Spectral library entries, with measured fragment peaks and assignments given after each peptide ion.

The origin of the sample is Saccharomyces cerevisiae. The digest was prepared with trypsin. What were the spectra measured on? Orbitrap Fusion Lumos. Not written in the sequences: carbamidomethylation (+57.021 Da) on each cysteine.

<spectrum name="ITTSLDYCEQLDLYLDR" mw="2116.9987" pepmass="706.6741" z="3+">
<mass_to_charge>175.119 178.274 187.144 197.128 199.071 201.123 215.102 215.139 226.118 229.118 240.098 273.119 278.153 284.160 290.080 290.146 298.176 312.155 316.150 324.101 328.186 367.197 379.201 385.208 386.204 392.182 403.230 411.224 417.198 418.139 429.180 429.234 439.128 453.143 461.205 474.274 484.277 492.285 516.303 518.245 542.264 560.274 566.293 595.308 607.313 631.329 645.289 646.250 679.377 688.369 758.372 776.385 794.403 809.313 907.487 918.401 945.457 966.467 1018.521 1035.547 1129.550 1164.588 1211.524 1324.619</mass_to_charge>
<i>24 20 11 6 6 6 5 12 4 6 7 4 21 4 8 13 7 5 4 4 8 4 21 12 4 5 24 18 7 11 4 17 4 4 5 5 5 38 4 5 5 5 55 6 4 16 5 4 48 10 6 5 100 5 52 4 5 4 7 20 6 16 6 8</i>
<assignment>"y1" "" "a2" "b2-18" "" "SL internal" "" "b2" "" "LD internal" "" "y2-17" "" "" "CE internal" "y2" "b3-18" "" "SLD internal" "YC internal" "" "" "" "b4-18" "y3-17" "LDY internal" "y3" "" "TSLD internal" "CEQ internal" "" "" "DYC internal" "YCE internal" "" "" "" "" "b5" "" "" "" "y4" "" "" "b6" "" "" "y5" "" "" "b7-18" "" "" "y7" "" "" "" "y8-17" "y8" "" "y9" "b10" "b11"</assignment>
</spectrum>
Certainty: 99%

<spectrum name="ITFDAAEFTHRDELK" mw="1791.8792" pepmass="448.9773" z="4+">
<mass_to_charge>159.076 176.107 178.276 187.071 187.144 201.087 203.118 215.139 217.097 221.128 231.113 235.108 237.123 249.123 258.108 260.197 263.103 272.124 334.140 361.026 363.023 364.150 371.229 386.197 387.151 389.240 391.730 399.217 435.187 442.241 477.234 523.275 529.239 530.261 540.327 548.272 578.791 586.752 587.796 623.315 639.285 643.294 649.828 652.299 658.834 660.368 707.342 716.347 786.353 789.881 797.426 897.385 898.474 899.435 915.395 928.427 986.432 1028.479 1043.454 1045.542 1057.469 1172.495 1174.584 1285.579</mass_to_charge>
<i>6 4 6 8 23 6 5 14 9 83 7 13 8 16 7 20 19 4 7 5 8 14 6 6 5 6 4 7 8 4 8 34 6 4 5 4 17 10 28 36 6 10 6 4 53 10 16 100 11 12 18 4 20 5 7 4 5 5 5 15 7 9 7 4</i>
<assignment>"DA-28 internal" "" "" "DA internal" "a2" "AE internal" "" "b2" "" "TF-28 internal" "TF-18 internal" "FD-28 internal" "" "TF internal" "DAA internal" "y2" "FD internal" "AAE internal" "FDA internal" "" "" "TFD internal" "y3-18" "" "DAAE internal" "y3" "" "y6^2" "TFDA internal" "" "b4" "y8^2" "" "b5-18" "" "b5" "y9-18^2" "" "y9^2" "y10^2" "" "" "y11-18^2" "" "y11^2" "y5" "y12-18^2" "y12^2" "" "y13^2" "y6" "" "y7" "" "" "" "" "" "" "y8" "" "" "y9" ""</assignment>
</spectrum>
Certainty: 99%

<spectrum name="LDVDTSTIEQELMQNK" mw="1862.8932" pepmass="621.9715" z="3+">
<mass_to_charge>183.113 201.123 215.139 217.082 226.119 229.118 240.098 240.160 243.134 244.129 258.109 260.107 261.156 316.151 359.204 369.141 371.204 372.188 387.151 389.215 431.178 436.719 443.214 482.225 500.236 520.255 526.251 543.325 544.262 550.286 561.278 581.293 613.284 633.339 680.384 682.341 696.320 708.347 714.331 732.342 744.371 762.382 765.907 808.443 809.408 821.431 827.415 829.410 845.426 865.965 872.429 873.414 890.440 930.457 936.458 984.446 1001.472 1019.484 1027.473 1037.505 1045.484 1099.564 1132.566 1231.569</mass_to_charge>
<i>12 21 10 11 11 35 30 10 12 11 21 12 49 11 9 27 23 37 20 37 10 18 14 17 19 100 11 11 25 10 24 15 9 84 10 33 38 30 45 21 13 74 18 14 11 11 19 19 11 64 10 43 56 10 21 18 19 65 9 9 14 38 12 10</i>
<assignment>"" "a2" "TI internal" "DT internal" "" "b2" "EQ-18 internal" "" "IE internal" "y2-17" "EQ internal" "MQ internal" "y2" "VDT internal" "" "EQE-18 internal" "y3-18" "y3-17" "EQE internal" "y3" "DVDT internal" "y7-18^2" "b4" "" "IEQE internal" "y4" "b5-18" "" "b5" "" "" "" "b6-18" "y5" "" "" "" "" "b7-18" "b7" "y6-18" "y6" "" "" "" "" "b8-18" "" "b8" "" "y7-18" "y7-17" "y7" "" "" "" "y8-18" "y8" "" "" "" "" "y9" "b11"</assignment>
</spectrum>
Certainty: 99%

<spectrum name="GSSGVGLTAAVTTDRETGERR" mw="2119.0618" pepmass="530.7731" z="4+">
<mass_to_charge>166.113 171.113 175.119 178.273 196.071 198.123 199.107 214.082 214.118 226.118 244.129 253.093 254.150 271.103 272.160 283.140 289.114 301.150 309.669 325.187 342.177 352.161 360.187 370.172 386.240 388.182 414.234 452.241 464.239 487.918 490.256 490.507 504.762 515.597 521.601 526.270 526.520 559.295 560.278 572.299 578.303 601.797 602.293 610.802 611.326 630.332 651.332 653.674 659.343 660.337 686.850 695.855 703.847 722.368 722.866 731.374 759.885 772.893 781.897 788.900 838.438 857.945 866.950 1388.676</mass_to_charge>
<i>4 4 10 4 3 3 3 8 3 6 4 4 4 8 6 4 3 3 6 4 4 4 6 5 3 4 3 11 4 9 28 20 3 3 37 9 9 12 4 11 100 4 4 18 12 13 4 3 12 18 8 31 3 8 8 30 3 12 47 3 4 8 26 2</i>
<assignment>"y2^2" "GL internal" "y1" "" "" "" "" "b3-18" "GVG internal" "SGV-18 internal" "SGV internal" "" "GLT-18 internal" "b4-18" "GLT internal" "" "b4" "SGVG internal" "y5^2" "" "" "" "a5" "b5-18" "" "b5" "" "y7^2" "y12^3" "y13^3" "" "" "" "" "y14^3" "precursor-18^4" "precursor-17^4" "y15^3" "y9^2" "" "y16^3" "y10-18^2" "y10-17^2" "y10^2" "y17^3" "y18^3" "y11-18^2" "" "" "y11^2" "y12-18^2" "y12^2" "" "y13-18^2" "y13-17^2" "y13^2" "" "y14-18^2" "y14^2" "" "y15^2" "y16-18^2" "y16^2" ""</assignment>
</spectrum>
Certainty: 99%

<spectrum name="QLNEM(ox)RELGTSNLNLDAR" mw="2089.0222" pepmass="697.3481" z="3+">
<mass_to_charge>175.119 196.145 197.129 200.140 202.082 214.155 224.140 225.124 228.134 242.150 246.156 339.167 361.184 450.206 450.699 467.226 468.210 474.268 506.748 571.284 588.311 598.295 599.279 664.340 670.013 685.342 685.674 686.321 686.821 691.346 701.395 711.379 729.888 743.358 771.347 771.407 798.412 803.406 815.438 835.927 867.927 881.941 884.440 885.443 892.949 900.389 902.470 913.940 916.439 924.948 949.487 981.490 986.489 987.481 1003.518 1006.497 1013.474 1043.514 1060.539 1070.495 1171.543 1173.624 1372.618 1539.741</mass_to_charge>
<i>8 16 23 4 4 30 10 6 6 9 100 10 13 5 5 4 5 16 4 7 58 4 5 8 32 5 12 4 5 56 31 5 6 4 4 9 4 8 28 8 7 10 8 9 48 19 32 12 8 42 9 8 4 5 10 4 15 6 29 12 5 4 5 4</i>
<assignment>"y1" "" "" "LN-28 internal" "SN internal" "a2" "b2-18" "b2-17" "LN internal" "b2" "y2" "b3-17" "y3" "b7-18^2" "b7-17^2" "b4-18" "b4-17" "y4" "b8-18^2" "y5-17" "y5" "" "" "" "" "" "" "b12-18^2" "b12-18^2 13C" "precursor-18^3" "y6" "" "y13^2" "b13-17^2" "b6-17" "y14-64^2" "y7-17" "y14^2" "y7" "y15-64^2" "y15^2" "" "" "y8-17" "y16-64^2" "b7-17" "y8" "b16-18^2" "y16-17^2" "y16^2" "y17-64^2" "y17^2" "y9-17" "" "y9" "" "b8-17" "y10-17" "y10" "b9-17" "b10-17" "y11" "b12-17" ""</assignment>
</spectrum>
Certainty: 99%